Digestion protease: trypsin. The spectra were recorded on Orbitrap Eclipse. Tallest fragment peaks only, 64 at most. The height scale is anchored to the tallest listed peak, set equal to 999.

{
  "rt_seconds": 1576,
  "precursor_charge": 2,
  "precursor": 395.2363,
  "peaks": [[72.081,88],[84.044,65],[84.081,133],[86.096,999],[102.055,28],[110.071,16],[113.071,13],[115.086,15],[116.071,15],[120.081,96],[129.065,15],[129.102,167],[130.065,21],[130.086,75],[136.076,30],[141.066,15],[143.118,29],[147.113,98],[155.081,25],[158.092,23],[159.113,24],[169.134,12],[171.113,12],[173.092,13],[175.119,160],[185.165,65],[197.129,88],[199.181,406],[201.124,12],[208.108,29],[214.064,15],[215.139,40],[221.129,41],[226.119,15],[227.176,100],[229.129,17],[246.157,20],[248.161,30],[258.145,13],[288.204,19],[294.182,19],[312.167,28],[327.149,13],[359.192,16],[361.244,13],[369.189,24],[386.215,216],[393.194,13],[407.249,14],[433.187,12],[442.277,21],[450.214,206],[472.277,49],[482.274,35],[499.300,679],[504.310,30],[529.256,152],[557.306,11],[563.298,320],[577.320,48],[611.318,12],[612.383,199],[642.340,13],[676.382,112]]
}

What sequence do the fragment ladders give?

Precursor m/z = 395.2363, charge = 2+, neutral mass = 788.458 Da.

y-ion ladder, read starting at the C-terminus, from H2O plus a proton (19.018):
y1 175.119: +156.101 = R
y2 246.157: +71.038 = A
y3 393.194: +147.037 = M(+15.99)
y4 450.214: +57.020 = G
y5 563.298: +113.084 = L/I
y6 676.382: +113.084 = L/I
The last y ion falls 113.08 short of MH+, which corresponds to L/I

We match the spectrum to ILIGM[Oxidation]AR, calculated mass 788.458 Da. Note that the steps do not separate L from I.

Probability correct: 99%
Peaks accounted for: 86.096 [imm L/I], 143.118 [int IG-CO], 158.092 [y1-NH3], 171.113 [int IG], 175.119 [y1], 199.181 [a2], 227.176 [b2], 229.129 [y2-NH3], 246.157 [y2], 386.215 [y4-CH4SO], 393.194 [y3], 433.187 [y4-NH3], 450.214 [y4], 499.300 [y5-CH4SO], 563.298 [y5], 612.383 [y6-CH4SO], 676.382 [y6]